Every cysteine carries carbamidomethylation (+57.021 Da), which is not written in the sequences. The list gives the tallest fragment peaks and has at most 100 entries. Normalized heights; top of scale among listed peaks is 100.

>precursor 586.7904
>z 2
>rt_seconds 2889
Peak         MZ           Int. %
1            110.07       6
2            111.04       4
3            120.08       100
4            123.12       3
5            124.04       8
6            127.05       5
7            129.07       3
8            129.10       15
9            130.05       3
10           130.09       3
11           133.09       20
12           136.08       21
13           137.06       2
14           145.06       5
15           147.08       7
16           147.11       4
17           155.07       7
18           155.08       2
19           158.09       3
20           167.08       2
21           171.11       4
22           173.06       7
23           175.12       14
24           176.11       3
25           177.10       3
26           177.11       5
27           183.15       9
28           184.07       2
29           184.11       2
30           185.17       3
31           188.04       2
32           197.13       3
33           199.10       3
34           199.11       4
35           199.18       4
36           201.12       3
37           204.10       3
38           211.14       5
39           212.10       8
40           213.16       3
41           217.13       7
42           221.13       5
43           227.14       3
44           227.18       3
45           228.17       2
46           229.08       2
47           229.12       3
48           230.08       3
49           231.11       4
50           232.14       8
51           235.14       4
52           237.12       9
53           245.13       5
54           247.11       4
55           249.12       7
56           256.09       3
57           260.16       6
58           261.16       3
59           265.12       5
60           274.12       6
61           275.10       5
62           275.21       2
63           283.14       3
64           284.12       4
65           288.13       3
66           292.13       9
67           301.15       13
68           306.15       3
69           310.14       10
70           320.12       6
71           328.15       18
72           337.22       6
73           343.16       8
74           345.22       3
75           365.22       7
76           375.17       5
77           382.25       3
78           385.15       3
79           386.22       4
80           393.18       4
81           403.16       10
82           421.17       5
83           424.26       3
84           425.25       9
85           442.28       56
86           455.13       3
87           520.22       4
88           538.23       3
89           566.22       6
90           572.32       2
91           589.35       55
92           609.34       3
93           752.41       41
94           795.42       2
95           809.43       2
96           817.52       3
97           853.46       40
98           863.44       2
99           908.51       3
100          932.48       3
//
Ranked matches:
- N[Deamidated]GFTYFPIGR | 0.99
Calculated monoisotopic mass: 1171.5662 Da | Matched intensity: 61%
Annotated peaks: 120.08 immonium F, 136.08 immonium Y, 145.06 a2, 158.09 y1-NH3, 171.11 internal IG, 173.06 b2, 175.12 y1, 183.15 internal PI-CO, 211.14 internal PI, 217.13 internal FP-CO, 221.13 internal FT-CO, 231.11 internal FT-H2O, 232.14 y2, 237.12 internal TY-CO, 245.13 internal FP, 247.11 internal TY-H2O, 249.12 internal FT, 265.12 internal TY, 288.13 internal GFT-H2O, 292.13 a3, 306.15 internal GFT, 320.12 b3, 345.22 y3, 393.18 a4, 403.16 b4-H2O, 421.17 b4, 424.26 y4-H2O, 425.25 y4-NH3, 442.28 y4, 566.22 b5-H2O, 572.32 y5-NH3, 589.35 y5, 752.41 y6, 853.46 y7

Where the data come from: The sample was digested using trypsin. The fragmentation method was HCD, and the measurements were made on Orbitrap Fusion Lumos.